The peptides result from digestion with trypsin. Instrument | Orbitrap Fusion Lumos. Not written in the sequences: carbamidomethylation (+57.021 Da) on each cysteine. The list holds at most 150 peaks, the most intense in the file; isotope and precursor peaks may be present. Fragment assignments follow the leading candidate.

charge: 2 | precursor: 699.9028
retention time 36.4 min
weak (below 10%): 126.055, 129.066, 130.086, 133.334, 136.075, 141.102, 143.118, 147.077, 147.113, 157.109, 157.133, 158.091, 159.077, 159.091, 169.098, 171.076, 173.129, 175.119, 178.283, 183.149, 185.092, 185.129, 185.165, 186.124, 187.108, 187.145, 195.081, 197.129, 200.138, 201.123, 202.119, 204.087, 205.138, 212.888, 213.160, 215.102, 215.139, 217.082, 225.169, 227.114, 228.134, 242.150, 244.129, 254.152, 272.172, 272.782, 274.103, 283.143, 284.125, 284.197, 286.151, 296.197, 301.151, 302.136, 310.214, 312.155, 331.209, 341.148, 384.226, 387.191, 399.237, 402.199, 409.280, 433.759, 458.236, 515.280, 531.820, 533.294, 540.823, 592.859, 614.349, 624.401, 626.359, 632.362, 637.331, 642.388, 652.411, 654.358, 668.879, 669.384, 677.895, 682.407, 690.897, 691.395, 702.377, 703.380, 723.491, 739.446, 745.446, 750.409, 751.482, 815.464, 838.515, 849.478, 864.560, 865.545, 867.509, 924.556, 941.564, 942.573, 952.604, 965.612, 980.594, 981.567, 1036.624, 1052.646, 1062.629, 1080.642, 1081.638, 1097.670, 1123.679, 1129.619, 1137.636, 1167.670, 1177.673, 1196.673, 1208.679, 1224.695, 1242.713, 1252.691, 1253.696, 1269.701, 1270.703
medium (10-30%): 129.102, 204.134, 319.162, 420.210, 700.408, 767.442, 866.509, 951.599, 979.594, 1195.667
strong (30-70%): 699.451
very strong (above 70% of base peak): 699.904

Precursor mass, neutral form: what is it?
1397.791 Da [(m/z − 1.00728) × 2].

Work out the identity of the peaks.
y1+ +K	147.113
y3+ +GD	319.162
y4+ +T	420.210
y5+ +I	533.294
y6+ +V	632.362
y14+	1270.703
b2+ +KG	186.124
b9+	767.442
b9++	384.226
b10+ +V	866.509
b10++	433.759
b11+ +I	979.594
b12+ +T	1080.642
b12++	540.823
b14+ +GD	1252.691
y1-H2O+	129.102
y1-NH3+	130.086
y2-H2O+	244.129
y3-H2O+	301.151
y3-NH3+	302.136
y4-H2O+	402.199
y5-H2O+	515.280
y6-H2O+	614.349
y13-H2O+	1195.667
b2-NH3+	169.098
b9-NH3+	750.409
b10-NH3+	849.478
b12-H2O+	1062.629
b12-H2O++	531.820
a9+	739.446
a10+	838.515
a11+	951.599
a12+	1052.646
a14+	1224.695
prec-H2O++	690.897
prec++	699.904
internal GA	129.066
internal TG	159.077
internal VI-CO	185.165
internal SV	187.108
internal IT-CO	187.145
internal PV	197.129
internal VI	213.160
internal IT	215.139
internal GLG	228.134
internal LGA	242.150
internal PVG	254.152
internal TGD	274.103
internal ITGD	387.191
prec-H2O++ iso1	691.395
prec++ iso1	700.408
b10+ iso1	867.509
a11+ iso1	952.604
b11+ iso1	980.594
b12+ iso1	1081.638
y13-H2O+ iso1	1196.673
b14+ iso1	1253.696

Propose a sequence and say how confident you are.
1. KGLGAPVGSVITGDK	0.98

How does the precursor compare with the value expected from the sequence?
Error +2.3 ppm vs. calculated m/z 699.9012.

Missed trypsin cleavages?
Yes, 1; the enzyme did not cut after K1.